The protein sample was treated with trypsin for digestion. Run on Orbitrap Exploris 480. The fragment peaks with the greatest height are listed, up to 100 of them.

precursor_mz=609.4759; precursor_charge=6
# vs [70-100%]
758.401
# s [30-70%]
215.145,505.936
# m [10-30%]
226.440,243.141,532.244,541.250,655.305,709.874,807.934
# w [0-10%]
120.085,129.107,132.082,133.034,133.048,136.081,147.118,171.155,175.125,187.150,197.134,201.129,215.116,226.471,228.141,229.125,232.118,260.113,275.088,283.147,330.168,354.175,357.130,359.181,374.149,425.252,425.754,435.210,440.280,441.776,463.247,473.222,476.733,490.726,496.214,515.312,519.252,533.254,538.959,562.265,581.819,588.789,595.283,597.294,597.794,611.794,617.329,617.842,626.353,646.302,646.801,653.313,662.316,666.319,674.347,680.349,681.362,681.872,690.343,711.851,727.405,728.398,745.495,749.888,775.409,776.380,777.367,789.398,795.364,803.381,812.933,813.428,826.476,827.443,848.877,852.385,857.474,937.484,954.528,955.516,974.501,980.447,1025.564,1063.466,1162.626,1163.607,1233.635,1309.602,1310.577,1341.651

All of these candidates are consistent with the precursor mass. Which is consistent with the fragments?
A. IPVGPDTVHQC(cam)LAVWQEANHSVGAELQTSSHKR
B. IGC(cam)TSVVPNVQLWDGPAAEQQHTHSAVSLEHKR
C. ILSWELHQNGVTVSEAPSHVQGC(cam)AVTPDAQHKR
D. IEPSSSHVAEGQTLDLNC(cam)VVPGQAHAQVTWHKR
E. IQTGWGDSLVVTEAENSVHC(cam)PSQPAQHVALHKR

Candidate D.

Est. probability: 99%
Fragment annotation: y5+++ (243.14); int TLD (330.17); int PGQA (354.18); int NC(cam)V (374.15); y3+ (440.28); int NC(cam)VV (473.22); int PSSSH (496.21); y13+++ (505.94); b10++ (519.25); y14+++ (538.96); y9++ (581.82); int PSSSHV (595.28); b12++ (611.79); y10++ (617.33); y4+ (626.35); b13-H2O++ (653.31); b13++ (662.32); y11++ (681.36); y12++ (709.87); y5+ (727.41); y13-NH3++ (749.89); y13++ (758.40); b15++ (776.38); y14++ (807.93); y6+ (826.48); y15++ (857.47); y16++ (937.48); y7+ (954.53); y8+ (1025.56); y9+ (1162.63)